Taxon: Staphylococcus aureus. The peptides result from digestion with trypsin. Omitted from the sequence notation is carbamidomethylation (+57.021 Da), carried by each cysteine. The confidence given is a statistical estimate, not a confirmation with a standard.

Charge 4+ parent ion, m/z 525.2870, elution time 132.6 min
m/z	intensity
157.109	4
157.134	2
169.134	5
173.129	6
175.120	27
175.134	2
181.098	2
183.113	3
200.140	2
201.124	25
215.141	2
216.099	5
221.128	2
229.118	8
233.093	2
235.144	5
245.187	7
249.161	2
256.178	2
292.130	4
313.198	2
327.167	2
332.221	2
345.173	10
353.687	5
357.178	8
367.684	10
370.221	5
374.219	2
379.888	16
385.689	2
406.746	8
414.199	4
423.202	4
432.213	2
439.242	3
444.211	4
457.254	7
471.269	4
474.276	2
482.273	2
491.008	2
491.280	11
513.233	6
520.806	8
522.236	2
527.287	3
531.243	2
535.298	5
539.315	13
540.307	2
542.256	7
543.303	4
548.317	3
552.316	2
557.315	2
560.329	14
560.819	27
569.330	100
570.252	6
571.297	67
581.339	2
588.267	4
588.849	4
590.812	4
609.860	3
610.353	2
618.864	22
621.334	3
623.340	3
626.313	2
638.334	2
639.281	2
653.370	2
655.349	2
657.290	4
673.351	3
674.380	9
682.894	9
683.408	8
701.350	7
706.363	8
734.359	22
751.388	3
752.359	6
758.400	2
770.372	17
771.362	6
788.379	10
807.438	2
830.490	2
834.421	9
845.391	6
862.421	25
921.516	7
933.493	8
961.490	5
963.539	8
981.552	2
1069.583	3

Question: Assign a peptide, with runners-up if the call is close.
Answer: RVGGSNYQVPVEVRPERR, probability 0.99

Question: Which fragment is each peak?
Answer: 157.109 is y_1-H2O; 175.120 is y_1; 201.124 is int VE-CO; 229.118 is int VE; 256.178 is b_2; 292.130 is int YQ; 313.198 is b_3; 367.684 is b_7++; 370.221 is b_4; 379.888 is y_9+++; 406.746 is y_6++; 423.202 is b_8-NH3++; 439.242 is b_5-H2O; 457.254 is b_5; 471.269 is y_7++; 482.273 is int EVRP; 520.806 is y_8++; 543.303 is a_6; 557.315 is y_4; 560.329 is y_9-H2O++; 560.819 is y_9-NH3++; 569.330 is y_9++; 571.297 is b_6; 581.339 is int PVEVR; 609.860 is y_10-H2O++; 610.353 is y_10-NH3++; 618.864 is y_10++; 674.380 is y_11-NH3++; 682.894 is y_11++; 706.363 is a_7; 734.359 is b_7; 834.421 is a_8; 845.391 is b_8-NH3; 862.421 is b_8; 933.493 is a_9; 961.490 is b_9

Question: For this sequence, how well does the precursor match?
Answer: The error is -0.1 ppm, given a calculated m/z of 525.2871.